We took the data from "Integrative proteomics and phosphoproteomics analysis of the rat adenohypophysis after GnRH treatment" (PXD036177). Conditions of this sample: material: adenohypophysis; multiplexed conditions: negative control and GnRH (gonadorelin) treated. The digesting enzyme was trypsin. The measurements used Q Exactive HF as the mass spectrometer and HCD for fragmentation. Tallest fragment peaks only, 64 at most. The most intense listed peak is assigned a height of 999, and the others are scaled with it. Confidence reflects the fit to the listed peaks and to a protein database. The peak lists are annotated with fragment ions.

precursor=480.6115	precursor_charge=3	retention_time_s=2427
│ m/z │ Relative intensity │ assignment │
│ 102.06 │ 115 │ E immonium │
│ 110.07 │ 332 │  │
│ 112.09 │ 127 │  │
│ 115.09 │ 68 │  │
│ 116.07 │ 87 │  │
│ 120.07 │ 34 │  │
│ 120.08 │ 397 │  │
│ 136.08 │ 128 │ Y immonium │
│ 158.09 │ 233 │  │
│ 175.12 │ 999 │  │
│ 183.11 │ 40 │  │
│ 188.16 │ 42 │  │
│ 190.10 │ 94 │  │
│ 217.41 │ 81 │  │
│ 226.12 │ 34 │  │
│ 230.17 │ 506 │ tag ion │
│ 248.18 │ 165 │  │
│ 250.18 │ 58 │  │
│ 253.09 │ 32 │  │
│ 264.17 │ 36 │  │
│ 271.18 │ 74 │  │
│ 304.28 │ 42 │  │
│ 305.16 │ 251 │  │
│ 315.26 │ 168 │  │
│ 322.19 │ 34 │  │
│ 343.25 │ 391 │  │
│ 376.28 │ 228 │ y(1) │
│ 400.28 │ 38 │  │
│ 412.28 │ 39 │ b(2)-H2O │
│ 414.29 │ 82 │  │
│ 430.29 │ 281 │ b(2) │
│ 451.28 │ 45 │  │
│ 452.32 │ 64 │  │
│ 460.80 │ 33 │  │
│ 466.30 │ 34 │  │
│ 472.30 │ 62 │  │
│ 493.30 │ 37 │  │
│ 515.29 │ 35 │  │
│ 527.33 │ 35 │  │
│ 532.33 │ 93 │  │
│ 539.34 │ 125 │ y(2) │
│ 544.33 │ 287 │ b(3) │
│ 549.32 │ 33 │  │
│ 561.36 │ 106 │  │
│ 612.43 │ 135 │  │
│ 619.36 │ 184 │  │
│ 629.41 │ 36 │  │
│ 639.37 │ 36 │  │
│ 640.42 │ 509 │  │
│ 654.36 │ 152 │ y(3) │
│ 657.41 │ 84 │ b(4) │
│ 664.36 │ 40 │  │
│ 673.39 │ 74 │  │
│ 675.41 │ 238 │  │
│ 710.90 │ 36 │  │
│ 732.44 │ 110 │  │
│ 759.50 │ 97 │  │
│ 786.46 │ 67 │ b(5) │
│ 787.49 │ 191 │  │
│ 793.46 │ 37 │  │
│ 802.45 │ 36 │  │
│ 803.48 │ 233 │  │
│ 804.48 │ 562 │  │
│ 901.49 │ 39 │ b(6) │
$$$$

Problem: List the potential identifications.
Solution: (+229.16)-SLNLEDYK(+229.16) (prob. 0.95)

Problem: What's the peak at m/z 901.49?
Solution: That's b(6) at m/z 901.49, in other words the first 6 residues (SLNLED), charge 1+.

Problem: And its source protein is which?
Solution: RNA polymerase-associated protein RTF1 homolog (Rtf1, A0A8I6AGX2), residues 702 to 709; it is shared, with other genes numbering 1.